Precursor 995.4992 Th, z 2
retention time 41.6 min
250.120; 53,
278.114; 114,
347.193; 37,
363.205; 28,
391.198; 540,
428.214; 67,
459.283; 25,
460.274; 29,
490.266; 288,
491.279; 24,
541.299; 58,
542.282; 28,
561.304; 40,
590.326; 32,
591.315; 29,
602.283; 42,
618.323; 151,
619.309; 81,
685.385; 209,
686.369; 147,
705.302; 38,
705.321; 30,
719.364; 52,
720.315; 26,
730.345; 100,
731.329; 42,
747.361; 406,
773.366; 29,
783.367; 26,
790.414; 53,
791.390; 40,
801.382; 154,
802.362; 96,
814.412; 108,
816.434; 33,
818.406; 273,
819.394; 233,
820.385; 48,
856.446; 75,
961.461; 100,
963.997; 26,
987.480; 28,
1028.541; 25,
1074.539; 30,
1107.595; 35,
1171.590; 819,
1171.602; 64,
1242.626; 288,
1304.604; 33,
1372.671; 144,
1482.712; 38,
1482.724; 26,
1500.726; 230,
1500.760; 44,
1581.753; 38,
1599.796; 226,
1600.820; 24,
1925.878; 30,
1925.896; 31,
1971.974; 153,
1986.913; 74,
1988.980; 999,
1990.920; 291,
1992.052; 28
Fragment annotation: 685.39: y6+ | 961.46: y8+ +M[Oxidation]E | 1074.54: y9+ +I | 1171.60: y10+ +P | 1242.63: y11+ +A | 1500.73: y13+ +Q[Deamidated]E | 1599.80: y14+ +V | 278.11: b2+ +NY | 391.20: b3+ +I | 490.27: b4+ +V | 619.31: b5+ +Q[Deamidated] | 819.39: b7+ +EA | 1482.71: y13-H2O+ | 791.39: y14-H2O++ | 602.28: b5-NH3+ | 730.35: b6-H2O+ | 731.33: b6-NH3+ | 801.38: b7-H2O+ | 802.36: b7-NH3+ | 250.12: a2+ | 363.21: a3+ | 591.32: a5+
Potential peptides: {"NYIVQ[Deamidated]EAPIM[Oxidation]EPELQAK": "95%"}
Mods: deamidation on Q5 and oxidation on M10 | Error: +3.7 ppm | Share of listed intensity explained: 39% | Cleavages seen: 9 of 16 | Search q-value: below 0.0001

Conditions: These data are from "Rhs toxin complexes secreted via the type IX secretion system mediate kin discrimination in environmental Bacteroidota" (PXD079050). Species: Chryseobacterium nematophagum. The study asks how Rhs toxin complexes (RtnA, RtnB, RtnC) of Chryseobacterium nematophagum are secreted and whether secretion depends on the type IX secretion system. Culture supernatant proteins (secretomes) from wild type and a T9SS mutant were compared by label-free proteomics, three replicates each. Recorded for this sample: material: culture supernatant (secreted proteins); genotype: wild type; time: overnight culture; extract: TCA precipitation. The protease used was trypsin. Run on timsTOF HT.